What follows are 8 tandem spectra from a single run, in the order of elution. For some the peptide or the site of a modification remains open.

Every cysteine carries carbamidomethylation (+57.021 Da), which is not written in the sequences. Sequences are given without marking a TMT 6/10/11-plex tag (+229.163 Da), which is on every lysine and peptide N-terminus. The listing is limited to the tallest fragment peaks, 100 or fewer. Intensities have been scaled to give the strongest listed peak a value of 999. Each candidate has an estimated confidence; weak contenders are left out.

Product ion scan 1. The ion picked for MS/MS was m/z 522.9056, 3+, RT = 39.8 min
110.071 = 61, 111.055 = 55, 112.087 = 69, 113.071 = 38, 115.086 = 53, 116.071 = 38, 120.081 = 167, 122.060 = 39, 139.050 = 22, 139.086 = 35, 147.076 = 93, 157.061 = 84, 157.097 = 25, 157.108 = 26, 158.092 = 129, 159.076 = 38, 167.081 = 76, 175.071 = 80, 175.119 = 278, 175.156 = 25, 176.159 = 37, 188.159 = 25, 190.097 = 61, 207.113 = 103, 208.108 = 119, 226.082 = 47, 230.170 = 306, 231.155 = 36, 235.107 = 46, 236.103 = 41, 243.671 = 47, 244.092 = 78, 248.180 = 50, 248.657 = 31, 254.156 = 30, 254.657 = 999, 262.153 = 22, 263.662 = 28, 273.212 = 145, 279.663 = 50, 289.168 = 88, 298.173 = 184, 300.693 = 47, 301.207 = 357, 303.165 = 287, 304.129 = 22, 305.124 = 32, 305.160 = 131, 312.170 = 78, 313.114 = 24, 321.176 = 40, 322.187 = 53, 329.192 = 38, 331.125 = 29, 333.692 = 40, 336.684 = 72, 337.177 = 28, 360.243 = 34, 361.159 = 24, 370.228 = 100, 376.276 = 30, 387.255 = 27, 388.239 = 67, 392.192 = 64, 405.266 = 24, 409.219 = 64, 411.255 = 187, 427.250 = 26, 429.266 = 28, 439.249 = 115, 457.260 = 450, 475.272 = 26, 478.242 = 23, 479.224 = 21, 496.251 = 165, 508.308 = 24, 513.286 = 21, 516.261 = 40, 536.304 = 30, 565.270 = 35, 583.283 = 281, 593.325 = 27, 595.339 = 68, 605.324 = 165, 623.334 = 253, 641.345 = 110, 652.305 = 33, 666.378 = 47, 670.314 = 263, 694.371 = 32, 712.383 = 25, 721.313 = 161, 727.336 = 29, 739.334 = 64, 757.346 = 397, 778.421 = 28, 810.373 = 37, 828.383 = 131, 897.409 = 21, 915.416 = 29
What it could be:
  ASS[Phospho]PSASSSSSFR | 95%
Modified residues: phosphorylation on S3 | Residues the ladder does not order: S3-P4
Matched peaks:
m/z 112.09: imm R-NH3
m/z 120.08: imm F
m/z 147.08: internal-SS-CO
m/z 157.06: internal-SS-H2O
m/z 157.11: y1-H2O
m/z 158.09: y1-NH3
m/z 159.08: internal-SA
m/z 175.07: internal-SS
m/z 175.12: y1
m/z 207.11: internal-SF-CO
m/z 230.17: cleaved tag
m/z 235.11: internal-SF
m/z 273.21: a1
m/z 301.21: b1
m/z 305.16: y2-NH3
m/z 322.19: y2
m/z 360.24: a2
m/z 370.23: b2-H2O
m/z 388.24: b2
m/z 392.19: y3-NH3
m/z 409.22: y3
m/z 457.26: b3-H3PO4
m/z 478.24: y4-H2O
m/z 479.22: y4-NH3
m/z 496.25: y4
m/z 565.27: y5-H2O
m/z 583.28: y5
m/z 641.35: b5-H3PO4
m/z 652.31: y6-H2O
m/z 670.31: y6
m/z 712.38: b6-H3PO4
m/z 721.31: b5-H2O
m/z 757.35: y7
m/z 828.38: y8
m/z 915.42: y9

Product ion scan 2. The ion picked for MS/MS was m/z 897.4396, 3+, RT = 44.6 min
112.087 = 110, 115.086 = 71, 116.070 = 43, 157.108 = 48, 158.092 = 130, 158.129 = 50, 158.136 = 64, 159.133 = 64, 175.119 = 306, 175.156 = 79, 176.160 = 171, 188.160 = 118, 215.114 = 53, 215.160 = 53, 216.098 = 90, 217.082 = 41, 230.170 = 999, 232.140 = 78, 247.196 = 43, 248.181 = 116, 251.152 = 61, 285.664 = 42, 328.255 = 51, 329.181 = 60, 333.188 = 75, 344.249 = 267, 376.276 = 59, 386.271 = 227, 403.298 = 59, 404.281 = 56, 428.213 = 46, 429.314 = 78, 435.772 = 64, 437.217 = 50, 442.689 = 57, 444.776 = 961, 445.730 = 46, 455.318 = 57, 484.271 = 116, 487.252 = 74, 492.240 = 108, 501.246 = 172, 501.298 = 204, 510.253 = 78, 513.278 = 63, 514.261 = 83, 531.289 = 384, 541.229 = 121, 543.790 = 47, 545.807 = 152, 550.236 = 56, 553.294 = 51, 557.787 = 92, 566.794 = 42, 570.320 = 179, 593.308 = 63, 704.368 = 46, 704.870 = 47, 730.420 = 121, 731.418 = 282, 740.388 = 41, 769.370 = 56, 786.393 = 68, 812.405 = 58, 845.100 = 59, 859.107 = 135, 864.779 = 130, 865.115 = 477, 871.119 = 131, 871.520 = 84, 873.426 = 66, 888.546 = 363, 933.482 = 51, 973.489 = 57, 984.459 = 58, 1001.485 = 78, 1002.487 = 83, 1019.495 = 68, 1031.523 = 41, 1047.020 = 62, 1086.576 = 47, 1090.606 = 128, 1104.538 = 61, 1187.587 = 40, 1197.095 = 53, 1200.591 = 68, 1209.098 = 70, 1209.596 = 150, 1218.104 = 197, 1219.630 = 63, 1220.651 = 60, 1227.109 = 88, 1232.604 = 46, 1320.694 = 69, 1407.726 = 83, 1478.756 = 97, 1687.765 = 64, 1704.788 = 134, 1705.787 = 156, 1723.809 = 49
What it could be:
  RDS[Phospho]SESQLASTESDKPTTGR | 90%
  RDSS[Phospho]ESQLASTESDKPTTGR | 5%
Modified residues: phosphorylation on S3 | Residues the ladder does not order: S3-E5, S6-Q7, T11-E12, S13-D14, P16-T17
Matched peaks (best match):
m/z 112.09: imm R-NH3
m/z 157.11: y1-H2O
m/z 158.09: y1-NH3
m/z 175.12: y1
m/z 215.11: y2-NH3
m/z 216.10: internal-SQ
m/z 217.08: internal-SE
m/z 230.17: cleaved tag
m/z 232.14: y2
m/z 251.15: b2(2+)
m/z 285.66: b3-H3PO4(2+)
m/z 329.18: b4-H3PO4(2+)
m/z 333.19: y3
m/z 386.27: b1
m/z 435.77: y6-H2O(2+)
m/z 437.22: b6-H3PO4(2+)
m/z 442.69: b5(2+)
m/z 444.78: y6(2+)
m/z 455.32: internal-KP
m/z 484.27: b2-NH3
m/z 501.25: b7-H3PO4(2+)
m/z 501.30: b2
m/z 513.28: y5-H2O
m/z 514.26: y5-NH3
m/z 531.29: y5
m/z 541.23: b7-H2O(2+)
m/z 545.81: y8(2+)
m/z 550.24: b7(2+)
m/z 557.79: b8-H3PO4(2+)
m/z 570.32: b3-H3PO4
m/z 593.31: b9-H3PO4(2+)
m/z 704.37: y11(2+)
m/z 704.87: y11(2+) M+1
m/z 786.39: b5-H3PO4
m/z 864.78: precursor-H3PO4(3+)
m/z 871.52: y6-NH3
m/z 873.43: b6-H3PO4
m/z 888.55: y6
m/z 1001.49: b7-H3PO4
m/z 1002.49: b7-H3PO4 M+1
m/z 1031.52: b15-H3PO4(2+)
m/z 1090.61: y8
m/z 1320.69: y10
m/z 1407.73: y11
m/z 1478.76: y12
m/z 1704.79: b14-H3PO4
m/z 1705.79: b14-H3PO4 M+1

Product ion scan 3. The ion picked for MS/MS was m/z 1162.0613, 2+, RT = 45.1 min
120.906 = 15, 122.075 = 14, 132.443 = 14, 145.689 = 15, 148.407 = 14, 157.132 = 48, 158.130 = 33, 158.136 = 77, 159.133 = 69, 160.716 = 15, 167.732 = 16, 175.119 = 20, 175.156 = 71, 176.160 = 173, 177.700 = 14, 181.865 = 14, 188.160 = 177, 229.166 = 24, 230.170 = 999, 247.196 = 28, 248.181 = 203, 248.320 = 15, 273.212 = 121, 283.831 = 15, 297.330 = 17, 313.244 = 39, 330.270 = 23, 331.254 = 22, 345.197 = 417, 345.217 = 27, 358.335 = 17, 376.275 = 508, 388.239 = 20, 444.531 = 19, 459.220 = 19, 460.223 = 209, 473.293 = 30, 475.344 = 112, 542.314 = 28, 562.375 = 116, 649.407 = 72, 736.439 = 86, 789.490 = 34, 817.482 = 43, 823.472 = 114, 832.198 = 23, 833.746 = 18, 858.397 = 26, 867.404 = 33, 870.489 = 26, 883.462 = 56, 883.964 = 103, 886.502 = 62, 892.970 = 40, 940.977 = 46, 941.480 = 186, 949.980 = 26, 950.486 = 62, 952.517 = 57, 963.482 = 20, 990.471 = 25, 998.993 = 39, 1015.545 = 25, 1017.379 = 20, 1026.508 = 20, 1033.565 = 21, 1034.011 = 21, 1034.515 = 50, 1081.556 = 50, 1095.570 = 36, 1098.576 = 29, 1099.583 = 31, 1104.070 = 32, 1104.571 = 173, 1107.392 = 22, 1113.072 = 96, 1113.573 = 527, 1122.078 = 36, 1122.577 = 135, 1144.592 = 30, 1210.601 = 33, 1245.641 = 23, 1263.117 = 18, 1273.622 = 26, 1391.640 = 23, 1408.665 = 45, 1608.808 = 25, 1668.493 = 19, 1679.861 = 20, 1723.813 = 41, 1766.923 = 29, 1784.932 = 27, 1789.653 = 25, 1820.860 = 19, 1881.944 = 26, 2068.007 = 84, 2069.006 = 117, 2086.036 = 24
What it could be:
  S[Phospho]SKSSGSSSS[Phospho]SSSSVK | 20%
  SSKSS[Phospho]GSSSS[Phospho]SSSSVK | 15%
  SSKS[Phospho]SGSSSS[Phospho]SSSSVK | 15%
  SS[Phospho]KSSGSSSS[Phospho]SSSSVK | 10%
Matched peaks (best match):
m/z 230.17: cleaved tag
m/z 376.28: y1
m/z 475.34: y2
m/z 562.38: y3
m/z 649.41: y4
m/z 736.44: y5
m/z 823.47: y6
m/z 990.47: y7
m/z 1113.07: precursor-H3PO4(2+)
m/z 1210.60: y11-H3PO4

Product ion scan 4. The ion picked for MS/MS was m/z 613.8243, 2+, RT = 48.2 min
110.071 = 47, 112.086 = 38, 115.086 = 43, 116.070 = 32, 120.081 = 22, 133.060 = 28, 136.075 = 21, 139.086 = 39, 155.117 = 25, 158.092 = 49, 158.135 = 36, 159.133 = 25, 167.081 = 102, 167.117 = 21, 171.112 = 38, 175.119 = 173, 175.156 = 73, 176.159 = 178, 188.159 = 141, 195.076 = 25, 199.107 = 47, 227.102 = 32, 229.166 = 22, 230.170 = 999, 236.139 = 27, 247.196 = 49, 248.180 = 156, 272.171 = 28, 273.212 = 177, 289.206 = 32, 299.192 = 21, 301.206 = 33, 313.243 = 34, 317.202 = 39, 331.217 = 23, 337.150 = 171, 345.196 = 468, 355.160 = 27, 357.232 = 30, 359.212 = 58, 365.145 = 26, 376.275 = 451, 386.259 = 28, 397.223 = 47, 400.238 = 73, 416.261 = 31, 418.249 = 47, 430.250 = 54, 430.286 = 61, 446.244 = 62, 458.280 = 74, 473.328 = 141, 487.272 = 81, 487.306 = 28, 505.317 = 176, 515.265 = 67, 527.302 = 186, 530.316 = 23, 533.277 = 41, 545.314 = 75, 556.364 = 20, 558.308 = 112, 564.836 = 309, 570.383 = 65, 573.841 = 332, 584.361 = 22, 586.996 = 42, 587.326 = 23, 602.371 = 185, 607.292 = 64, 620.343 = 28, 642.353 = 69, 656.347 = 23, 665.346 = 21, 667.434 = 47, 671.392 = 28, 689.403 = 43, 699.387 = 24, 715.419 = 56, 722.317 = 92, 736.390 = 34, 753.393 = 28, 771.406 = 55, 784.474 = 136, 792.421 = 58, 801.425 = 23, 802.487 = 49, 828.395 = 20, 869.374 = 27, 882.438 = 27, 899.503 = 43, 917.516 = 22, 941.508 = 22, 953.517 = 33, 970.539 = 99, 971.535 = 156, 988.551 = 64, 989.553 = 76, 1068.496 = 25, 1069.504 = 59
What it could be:
  EAGAIIST[Phospho]R | 40%
  EAGAIIS[Phospho]TR | 20%
Matched peaks (best match):
m/z 112.09: imm R-NH3
m/z 158.09: y1-NH3
m/z 175.12: y1
m/z 230.17: cleaved tag
m/z 331.22: a1
m/z 359.21: b1
m/z 430.25: b2
m/z 487.27: b3
m/z 530.32: a4
m/z 558.31: b4
m/z 564.84: precursor-H3PO4(2+)
m/z 671.39: b5
m/z 784.47: b6

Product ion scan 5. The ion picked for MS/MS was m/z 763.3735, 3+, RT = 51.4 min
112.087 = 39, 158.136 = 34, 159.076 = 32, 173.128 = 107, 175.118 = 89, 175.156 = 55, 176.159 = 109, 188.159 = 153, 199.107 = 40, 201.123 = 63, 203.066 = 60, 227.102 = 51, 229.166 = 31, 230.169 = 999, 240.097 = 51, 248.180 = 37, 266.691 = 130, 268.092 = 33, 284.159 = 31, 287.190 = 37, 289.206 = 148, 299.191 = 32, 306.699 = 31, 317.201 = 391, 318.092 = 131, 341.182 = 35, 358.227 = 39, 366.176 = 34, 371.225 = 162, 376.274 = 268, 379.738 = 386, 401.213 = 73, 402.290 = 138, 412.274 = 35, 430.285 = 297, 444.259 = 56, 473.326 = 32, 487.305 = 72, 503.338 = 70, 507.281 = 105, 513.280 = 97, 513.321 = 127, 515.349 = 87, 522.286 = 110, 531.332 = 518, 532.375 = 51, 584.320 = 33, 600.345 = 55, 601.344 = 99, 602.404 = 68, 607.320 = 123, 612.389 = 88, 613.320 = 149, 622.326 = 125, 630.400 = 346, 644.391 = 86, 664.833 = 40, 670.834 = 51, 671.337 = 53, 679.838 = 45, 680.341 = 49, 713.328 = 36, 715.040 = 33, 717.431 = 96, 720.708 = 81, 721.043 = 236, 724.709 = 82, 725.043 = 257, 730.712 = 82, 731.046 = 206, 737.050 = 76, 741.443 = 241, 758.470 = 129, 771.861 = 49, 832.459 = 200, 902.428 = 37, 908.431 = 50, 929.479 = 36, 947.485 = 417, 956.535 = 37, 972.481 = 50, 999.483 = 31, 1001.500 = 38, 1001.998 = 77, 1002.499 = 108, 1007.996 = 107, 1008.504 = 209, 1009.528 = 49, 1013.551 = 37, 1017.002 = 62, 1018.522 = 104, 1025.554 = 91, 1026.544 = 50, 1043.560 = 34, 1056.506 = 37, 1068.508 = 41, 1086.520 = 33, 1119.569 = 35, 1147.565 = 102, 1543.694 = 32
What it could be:
  SLTVSDDAESS[Phospho]EPERK | 60%
  SLTVSDDAES[Phospho]SEPERK | 40%
Matched peaks (best match):
m/z 112.09: imm R-NH3
m/z 173.13: internal-TV-CO
m/z 199.11: internal-EP-CO
m/z 201.12: internal-TV
m/z 203.07: internal-SD
m/z 227.10: internal-EP
m/z 230.17: cleaved tag
m/z 266.69: y2(2+)
m/z 289.21: a1
m/z 317.20: b1
m/z 318.09: internal-SDD
m/z 371.23: y4-NH3(2+)
m/z 376.27: y1
m/z 379.74: y4(2+)
m/z 402.29: a2
m/z 412.27: b2-H2O
m/z 430.29: b2
m/z 444.26: y5(2+)
m/z 503.34: a3
m/z 513.32: b3-H2O
m/z 515.35: y2-NH3
m/z 522.29: y7-H3PO4(2+)
m/z 531.33: b3
m/z 532.38: y2
m/z 602.40: a4
m/z 612.39: b4-H2O
m/z 622.33: y9-H3PO4(2+)
m/z 630.40: b4
m/z 644.39: y3-NH3
m/z 679.84: y10-H3PO4(2+)
m/z 680.34: y10-H3PO4(2+) M+1
m/z 717.43: b5
m/z 730.71: precursor-H3PO4(3+)
m/z 731.05: precursor-H3PO4(3+) M+1
m/z 741.44: y4-NH3
m/z 758.47: y4
m/z 832.46: b6
m/z 929.48: b7-H2O
m/z 947.49: b7
m/z 956.54: y6-H3PO4
m/z 1018.52: b8
m/z 1043.56: y7-H3PO4
m/z 1119.57: a9
m/z 1147.57: b9

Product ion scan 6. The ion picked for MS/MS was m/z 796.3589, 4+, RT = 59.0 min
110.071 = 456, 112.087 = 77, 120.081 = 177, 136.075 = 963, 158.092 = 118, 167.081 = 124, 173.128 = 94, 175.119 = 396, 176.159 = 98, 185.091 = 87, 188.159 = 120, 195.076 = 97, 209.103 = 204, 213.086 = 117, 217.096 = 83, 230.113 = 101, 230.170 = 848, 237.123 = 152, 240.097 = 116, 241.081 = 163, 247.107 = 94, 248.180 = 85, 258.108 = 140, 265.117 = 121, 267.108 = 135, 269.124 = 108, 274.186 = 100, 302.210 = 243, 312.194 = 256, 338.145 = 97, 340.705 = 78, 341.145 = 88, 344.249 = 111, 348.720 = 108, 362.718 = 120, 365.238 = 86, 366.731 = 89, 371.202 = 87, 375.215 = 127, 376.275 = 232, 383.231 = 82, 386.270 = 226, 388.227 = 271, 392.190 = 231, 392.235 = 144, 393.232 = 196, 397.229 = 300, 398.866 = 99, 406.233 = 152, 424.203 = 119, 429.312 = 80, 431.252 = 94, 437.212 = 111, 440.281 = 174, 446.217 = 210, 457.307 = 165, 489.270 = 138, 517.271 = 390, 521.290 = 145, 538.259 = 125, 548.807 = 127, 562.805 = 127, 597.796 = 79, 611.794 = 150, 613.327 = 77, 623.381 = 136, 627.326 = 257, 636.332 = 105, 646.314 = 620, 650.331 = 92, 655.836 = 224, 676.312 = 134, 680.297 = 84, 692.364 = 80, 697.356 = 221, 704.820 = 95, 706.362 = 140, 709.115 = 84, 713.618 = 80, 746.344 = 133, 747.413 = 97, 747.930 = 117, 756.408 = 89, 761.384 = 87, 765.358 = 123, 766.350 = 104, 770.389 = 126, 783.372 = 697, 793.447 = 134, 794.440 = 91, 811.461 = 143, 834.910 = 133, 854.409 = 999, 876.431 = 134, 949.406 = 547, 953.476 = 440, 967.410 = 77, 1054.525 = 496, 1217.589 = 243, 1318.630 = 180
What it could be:
  RAPS[Phospho]TSPS[Phospho]FEGTQETYTVAHEENVR | 80%
  RAPS[Phospho]TS[Phospho]PSFEGTQETYTVAHEENVR | 10%
  RAPST[Phospho]SPS[Phospho]FEGTQETYTVAHEENVR | 5%
Matched peaks (best match):
m/z 110.07: imm H
m/z 112.09: imm R-NH3
m/z 120.08: imm F
m/z 136.08: imm Y
m/z 158.09: y1-NH3
m/z 167.08: internal-SP-H2O
m/z 175.12: y1
m/z 185.09: internal-SP
m/z 209.10: internal-AH
m/z 230.11: internal-TQ
m/z 230.17: cleaved tag
m/z 237.12: internal-TY-CO
m/z 240.10: internal-QE-H2O
m/z 247.11: internal-TY-H2O
m/z 258.11: internal-QE
m/z 265.12: internal-TY
m/z 267.11: internal-HE
m/z 274.19: y2
m/z 312.19: b4-H3PO4(2+)
m/z 338.15: internal-AHE
m/z 362.72: b5-H3PO4(2+)
m/z 371.20: y3-NH3
m/z 386.27: b1
m/z 388.23: y3
m/z 392.19: y6(2+)
m/z 406.23: b6-H3PO4(2+)
m/z 429.31: a2
m/z 437.21: internal-VAHE
m/z 440.28: b2-NH3
m/z 446.22: b6-H2O(2+)
m/z 457.31: b2
m/z 517.27: y4
m/z 538.26: b8-H3PO4(2+)
m/z 611.79: b9-H3PO4(2+)
m/z 623.38: b4-H3PO4
m/z 646.31: y5
m/z 676.31: b10-H3PO4(2+)
m/z 704.82: b11-H3PO4(2+)
m/z 765.36: y6-H2O
m/z 766.35: y6-NH3
m/z 783.37: y6
m/z 811.46: b6-H3PO4
m/z 854.41: y7
m/z 953.48: y8
m/z 1054.53: y9
m/z 1217.59: y10
m/z 1318.63: y11

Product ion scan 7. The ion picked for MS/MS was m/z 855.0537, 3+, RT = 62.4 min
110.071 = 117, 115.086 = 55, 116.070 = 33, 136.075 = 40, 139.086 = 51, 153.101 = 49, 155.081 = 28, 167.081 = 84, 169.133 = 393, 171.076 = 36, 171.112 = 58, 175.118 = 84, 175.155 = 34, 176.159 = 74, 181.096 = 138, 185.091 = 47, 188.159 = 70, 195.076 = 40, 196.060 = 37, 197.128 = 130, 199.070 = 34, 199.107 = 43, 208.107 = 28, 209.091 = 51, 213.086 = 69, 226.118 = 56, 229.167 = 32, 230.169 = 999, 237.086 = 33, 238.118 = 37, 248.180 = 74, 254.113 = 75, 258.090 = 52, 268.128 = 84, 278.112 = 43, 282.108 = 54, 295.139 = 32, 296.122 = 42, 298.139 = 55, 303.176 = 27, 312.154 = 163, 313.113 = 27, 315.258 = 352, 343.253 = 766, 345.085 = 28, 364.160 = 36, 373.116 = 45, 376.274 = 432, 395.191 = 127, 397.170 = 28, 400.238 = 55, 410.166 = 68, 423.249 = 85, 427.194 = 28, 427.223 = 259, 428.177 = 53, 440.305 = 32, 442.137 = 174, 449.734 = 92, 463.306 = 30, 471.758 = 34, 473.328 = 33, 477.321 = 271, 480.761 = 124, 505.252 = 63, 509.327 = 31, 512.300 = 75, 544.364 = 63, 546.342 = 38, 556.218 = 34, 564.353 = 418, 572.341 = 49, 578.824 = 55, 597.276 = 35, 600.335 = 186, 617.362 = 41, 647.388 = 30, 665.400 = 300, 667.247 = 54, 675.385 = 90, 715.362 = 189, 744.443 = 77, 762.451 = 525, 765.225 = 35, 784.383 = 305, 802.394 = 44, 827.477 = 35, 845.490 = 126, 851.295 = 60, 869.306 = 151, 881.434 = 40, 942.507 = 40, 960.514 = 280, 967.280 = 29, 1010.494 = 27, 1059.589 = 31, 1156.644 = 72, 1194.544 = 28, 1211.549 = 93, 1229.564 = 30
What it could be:
  IPCDS[Phospho]PQSDPVDT[Phospho]PTSTK | 60%
  IPCDSPQS[Phospho]DPVDT[Phospho]PTSTK | 40%
Matched peaks (best match):
m/z 169.13: internal-PV-CO
m/z 171.11: internal-PT-CO
m/z 181.10: internal-PT-H2O
m/z 185.09: internal-DP-CO
m/z 197.13: internal-PV
m/z 199.11: internal-PT
m/z 213.09: internal-DP
m/z 226.12: internal-PQ
m/z 230.17: cleaved tag
m/z 258.09: internal-PC
m/z 312.15: internal-DPV
m/z 315.26: a1
m/z 343.25: b1
m/z 373.12: internal-PCD
m/z 376.27: y1
m/z 423.25: y6-H3PO4(2+)
m/z 428.18: internal-PQSD
m/z 440.31: b2
m/z 477.32: y2
m/z 480.76: y7-H3PO4(2+)
m/z 546.34: y3-H2O
m/z 564.35: y3
m/z 572.34: a3
m/z 578.82: y9-H3PO4(2+)
m/z 600.34: b3
m/z 647.39: y4-H2O
m/z 665.40: y4
m/z 715.36: b4
m/z 744.44: y5-H2O
m/z 762.45: y5
m/z 765.23: internal-PCDS[Phospho]PQ
m/z 784.38: b5-H3PO4
m/z 845.49: y6-H3PO4
m/z 881.43: b6-H3PO4
m/z 960.51: y7-H3PO4
m/z 1059.59: y8-H3PO4
m/z 1156.64: y9-H3PO4
m/z 1211.55: b9-H3PO4

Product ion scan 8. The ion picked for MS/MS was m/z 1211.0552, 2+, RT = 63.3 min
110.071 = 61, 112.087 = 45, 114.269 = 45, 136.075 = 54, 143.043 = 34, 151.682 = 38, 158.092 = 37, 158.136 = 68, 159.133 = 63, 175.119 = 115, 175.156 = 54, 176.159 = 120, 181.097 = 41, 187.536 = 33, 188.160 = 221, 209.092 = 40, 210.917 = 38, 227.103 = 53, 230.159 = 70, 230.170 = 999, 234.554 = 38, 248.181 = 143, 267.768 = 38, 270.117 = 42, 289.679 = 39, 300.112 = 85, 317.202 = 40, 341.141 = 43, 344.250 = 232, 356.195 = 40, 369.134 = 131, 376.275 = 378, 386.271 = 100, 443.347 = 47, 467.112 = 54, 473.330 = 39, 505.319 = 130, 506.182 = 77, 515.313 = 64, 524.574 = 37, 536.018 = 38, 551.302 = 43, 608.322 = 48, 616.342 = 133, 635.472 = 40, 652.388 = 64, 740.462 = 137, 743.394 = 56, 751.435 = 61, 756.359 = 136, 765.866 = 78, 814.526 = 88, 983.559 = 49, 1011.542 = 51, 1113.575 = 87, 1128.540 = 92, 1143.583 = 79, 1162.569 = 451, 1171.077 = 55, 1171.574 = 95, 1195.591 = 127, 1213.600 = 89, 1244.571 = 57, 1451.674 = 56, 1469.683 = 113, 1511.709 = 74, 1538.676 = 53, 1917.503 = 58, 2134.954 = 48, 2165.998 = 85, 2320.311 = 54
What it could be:
  REGPVGGES[Phospho]DSEEMFEK | 70%
  REGPVGGESDS[Phospho]EEMFEK | 20%
Matched peaks (best match):
m/z 112.09: imm R-NH3
m/z 230.17: cleaved tag
m/z 376.28: y1
m/z 386.27: b1
m/z 505.32: y2
m/z 515.31: b2
m/z 652.39: y3
m/z 751.44: b5-NH3
m/z 1011.54: b8
m/z 1128.54: y7
m/z 1195.59: b10-H3PO4

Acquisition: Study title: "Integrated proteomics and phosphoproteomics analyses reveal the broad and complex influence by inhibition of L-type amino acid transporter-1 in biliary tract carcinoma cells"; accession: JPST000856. Sample: Homo sapiens. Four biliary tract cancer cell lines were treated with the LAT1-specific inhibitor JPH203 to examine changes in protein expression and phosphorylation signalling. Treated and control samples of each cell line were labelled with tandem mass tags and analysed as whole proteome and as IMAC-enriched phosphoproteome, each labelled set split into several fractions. Experimental condition: strain: KKU-213; material: biliary tract cancer cells; extract: IMAC phosphopeptide enrichment. Enzyme used for proteolysis: trypsin. Measurements were performed with Q Exactive as the instrument.